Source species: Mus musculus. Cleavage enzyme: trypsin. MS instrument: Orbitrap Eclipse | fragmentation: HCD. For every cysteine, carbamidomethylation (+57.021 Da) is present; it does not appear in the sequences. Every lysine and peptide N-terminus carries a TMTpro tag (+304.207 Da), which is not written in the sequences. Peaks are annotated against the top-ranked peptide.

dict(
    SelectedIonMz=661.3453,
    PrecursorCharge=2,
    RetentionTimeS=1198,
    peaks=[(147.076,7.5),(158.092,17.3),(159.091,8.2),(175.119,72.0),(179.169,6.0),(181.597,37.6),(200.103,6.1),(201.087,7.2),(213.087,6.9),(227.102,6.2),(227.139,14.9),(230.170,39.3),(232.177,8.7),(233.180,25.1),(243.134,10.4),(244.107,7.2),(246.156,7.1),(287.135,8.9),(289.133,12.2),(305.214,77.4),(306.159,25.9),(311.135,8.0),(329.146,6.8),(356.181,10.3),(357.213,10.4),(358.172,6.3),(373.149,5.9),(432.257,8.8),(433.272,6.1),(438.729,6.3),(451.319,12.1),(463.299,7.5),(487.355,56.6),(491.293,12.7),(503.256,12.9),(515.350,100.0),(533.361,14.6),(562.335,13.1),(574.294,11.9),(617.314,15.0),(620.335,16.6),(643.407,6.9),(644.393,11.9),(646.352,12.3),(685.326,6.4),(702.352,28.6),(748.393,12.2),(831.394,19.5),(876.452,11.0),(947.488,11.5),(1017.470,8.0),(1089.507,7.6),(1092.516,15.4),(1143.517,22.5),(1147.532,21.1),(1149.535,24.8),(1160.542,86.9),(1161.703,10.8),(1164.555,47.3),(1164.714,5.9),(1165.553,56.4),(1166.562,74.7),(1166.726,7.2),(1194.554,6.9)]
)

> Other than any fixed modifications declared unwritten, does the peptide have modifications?
Modifications to report: none.

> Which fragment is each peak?
y1 = 175.119 | y5 = 503.256 | y6 = 574.294 | y7 = 702.352 | y8 = 831.394 | b1 = 491.293 | b2 = 620.335 | b3 = 748.393 | b5 = 876.452 | b6 = 947.488 | y1-NH3 = 158.092 | y2-NH3 = 287.135 | y3-NH3 = 358.172 | y7-NH3 = 685.326 | a1 = 463.299 | internal AGA = 200.103 | internal EQA-H2O = 311.135 | internal EQA = 329.146 | Imm-W = 159.091 | tag ion = 305.214

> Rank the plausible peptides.
1. WEQAGAAER - 99%

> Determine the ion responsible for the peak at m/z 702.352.
The peak at m/z 702.352 belongs to y7, i.e. the last 7 residues (QAGAAER), charge 1+.